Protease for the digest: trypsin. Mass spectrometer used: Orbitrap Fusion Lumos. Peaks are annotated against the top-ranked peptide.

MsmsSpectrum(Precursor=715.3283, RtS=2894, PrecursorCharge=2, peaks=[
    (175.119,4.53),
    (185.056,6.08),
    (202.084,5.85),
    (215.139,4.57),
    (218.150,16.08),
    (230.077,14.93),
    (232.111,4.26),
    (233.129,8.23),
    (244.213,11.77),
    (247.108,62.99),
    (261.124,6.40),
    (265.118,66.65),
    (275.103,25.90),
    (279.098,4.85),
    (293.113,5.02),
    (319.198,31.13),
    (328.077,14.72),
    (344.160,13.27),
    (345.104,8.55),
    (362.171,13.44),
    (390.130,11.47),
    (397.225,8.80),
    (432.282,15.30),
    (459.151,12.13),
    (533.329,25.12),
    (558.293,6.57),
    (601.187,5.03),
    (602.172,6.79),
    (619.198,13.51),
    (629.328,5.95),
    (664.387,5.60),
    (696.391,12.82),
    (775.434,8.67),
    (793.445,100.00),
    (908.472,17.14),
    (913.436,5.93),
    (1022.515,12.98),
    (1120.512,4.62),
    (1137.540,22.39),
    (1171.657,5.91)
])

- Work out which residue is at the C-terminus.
  Residue: lysine (K).

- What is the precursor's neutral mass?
  The m/z less the proton mass (1.00728), all multiplied by 2, is 1428.642 Da.

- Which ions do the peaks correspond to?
  218.150,y2
319.198,y3
432.282,y4
533.329,y5
696.391,y6
793.445,y7
397.225,y7^2+
908.472,y8
1022.515,y9
1137.540,y10
293.113,b2
775.434,y7-18
1120.512,y10-17
275.103,b2-18
390.130,b3-18
619.198,b5-18
265.118,a2
202.084,int(DN-28)
215.139,int(TL)
230.077,int(DN)
233.129,int(PY-28)
261.124,int(PY)
279.098,int(YD)
344.160,int(PYT-18)
345.104,int(DND)
362.171,int(PYT)

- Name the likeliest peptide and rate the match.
  EYDNDPYTLTAK, probability 0.99

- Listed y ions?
  y2, y3, y4, y5, y6, y7, y8, y9 and y10.